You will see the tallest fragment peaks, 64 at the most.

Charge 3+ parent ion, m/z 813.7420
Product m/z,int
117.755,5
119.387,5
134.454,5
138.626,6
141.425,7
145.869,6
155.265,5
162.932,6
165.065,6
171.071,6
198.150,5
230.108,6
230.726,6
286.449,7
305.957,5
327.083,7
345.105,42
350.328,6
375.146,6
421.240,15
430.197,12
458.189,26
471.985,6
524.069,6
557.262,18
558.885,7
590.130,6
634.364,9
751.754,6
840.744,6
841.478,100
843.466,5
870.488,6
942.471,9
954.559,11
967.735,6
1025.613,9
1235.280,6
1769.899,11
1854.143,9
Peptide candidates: {"DDGGIVIC[+71.0371]EAQNQALPSGHSK[+229.1629]": "90%"}
Modified residues: propionamide on C8 and a TMT 6/10/11-plex tag on K21; Elemental formula: C99[13C]4H168N29[15N]O36S; Intensity explained: 56%; Cleavages seen: 7 of 20; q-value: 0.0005; Source protein: Cell adhesion molecule 4 (Cadm4, Q8R464); Species: Mus musculus; Precursor neutral mass: 2438.204 Da
Fragment annotation: 841.478 -> y6+; 421.240 -> y6++; 954.559 -> y7+; 1025.613 -> y8+; 1769.899 -> y14+; 345.105 -> b4+; 458.189 -> b5+; 557.262 -> b6+; 430.197 -> a5+

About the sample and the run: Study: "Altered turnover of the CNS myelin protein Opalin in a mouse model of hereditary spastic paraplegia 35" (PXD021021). Species sampled: Mus musculus. Conditions of this sample: material: brain myelin; mixed conditions: wild type and FA2H knockout at 6, 13 and 17 months. Digestion enzyme: trypsin. Instrument for these spectra: LTQ Orbitrap Velos. Note that fragments of known charge are reported as if singly charged.